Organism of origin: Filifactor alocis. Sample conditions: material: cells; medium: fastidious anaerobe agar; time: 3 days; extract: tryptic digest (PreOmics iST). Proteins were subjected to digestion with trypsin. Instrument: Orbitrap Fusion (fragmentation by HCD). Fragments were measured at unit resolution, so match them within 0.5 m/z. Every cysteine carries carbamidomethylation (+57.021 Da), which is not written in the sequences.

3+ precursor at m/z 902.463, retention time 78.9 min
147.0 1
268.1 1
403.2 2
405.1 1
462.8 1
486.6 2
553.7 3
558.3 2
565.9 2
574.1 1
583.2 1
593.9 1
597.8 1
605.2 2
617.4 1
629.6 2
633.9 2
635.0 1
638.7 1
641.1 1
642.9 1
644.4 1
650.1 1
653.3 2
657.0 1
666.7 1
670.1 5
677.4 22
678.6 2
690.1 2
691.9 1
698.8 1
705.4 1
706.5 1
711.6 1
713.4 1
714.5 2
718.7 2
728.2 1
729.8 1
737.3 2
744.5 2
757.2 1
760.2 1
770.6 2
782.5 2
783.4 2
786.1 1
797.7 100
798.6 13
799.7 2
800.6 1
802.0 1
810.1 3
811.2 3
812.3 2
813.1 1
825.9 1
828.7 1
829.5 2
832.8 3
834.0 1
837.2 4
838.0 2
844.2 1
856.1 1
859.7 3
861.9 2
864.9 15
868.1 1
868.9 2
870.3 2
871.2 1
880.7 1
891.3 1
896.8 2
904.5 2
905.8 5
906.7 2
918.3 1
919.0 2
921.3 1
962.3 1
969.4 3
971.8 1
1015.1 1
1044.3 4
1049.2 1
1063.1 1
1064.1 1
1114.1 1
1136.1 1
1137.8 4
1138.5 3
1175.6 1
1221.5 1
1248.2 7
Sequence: LPGYSTYLHPIDQNHVLGFGYSVK
Chance of being right: 90%
Close rivals: nothing close
PTMs: none | Explained intensity: 16% | Protein: Beta propeller domain protein (HMPREF0389_01149, D6GSR2) | Taxon: Filifactor alocis
Explained peaks:
- 553.7: y10++
- 837.2: y15++
- 864.9: y23+++
- 868.9: b15++
- 870.3: y8
- 871.2: y8 13C
- 905.8: y16++
- 969.4: y9
- 1044.3: y18++
- 1137.8: y20++
- 1248.2: y22++